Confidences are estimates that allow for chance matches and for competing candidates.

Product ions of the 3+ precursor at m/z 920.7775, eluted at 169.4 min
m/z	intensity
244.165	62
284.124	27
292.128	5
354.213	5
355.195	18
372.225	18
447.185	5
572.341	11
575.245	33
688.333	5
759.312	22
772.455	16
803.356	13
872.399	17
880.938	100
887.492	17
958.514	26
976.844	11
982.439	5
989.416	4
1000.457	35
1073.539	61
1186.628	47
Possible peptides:
1. ASLDDQELQPGEYQLDADSLTVQPK - good
Backbone bonds with an ion: 11 of 24 | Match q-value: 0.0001 | Source protein: Aminopeptidase N (pepN, Q88LB8) | Residues: 68-92 | Species: Pseudomonas putida | Precursor neutral mass: 2759.311 Da | Order not shown by the fragments: A1-E7, P10-Q14, S19-L20, T21-V22, P24-K25
Fragment annotation: 244.165 (y2) | 284.124 (internal-PGE) | 292.128 (internal-YQ) | 354.213 (y3-H2O) | 355.195 (y3-NH3) | 372.225 (y3) | 447.185 (internal-PGEY) | 572.341 (y5) | 575.245 (internal-PGEYQ) | 688.333 (internal-PGEYQL) | 759.312 (b7) | 772.455 (y7) | 872.399 (b8) | 880.938 (y16++) | 887.492 (y8) | 958.514 (y9) | 982.439 (b9-H2O) | 1000.457 (b9) | 1073.539 (y10) | 1186.628 (y11)

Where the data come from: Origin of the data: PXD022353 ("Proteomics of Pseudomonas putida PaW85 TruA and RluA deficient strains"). Sample organism: Pseudomonas putida KT2440. Sample conditions: strain: PaW85 (KT2440 isogenic); material: whole cells; genotype: wild type; medium: M9 glucose + casamino acids; time: mid-log phase. Peptides were produced with trypsin as the protease. Source instrument: LTQ Orbitrap XL.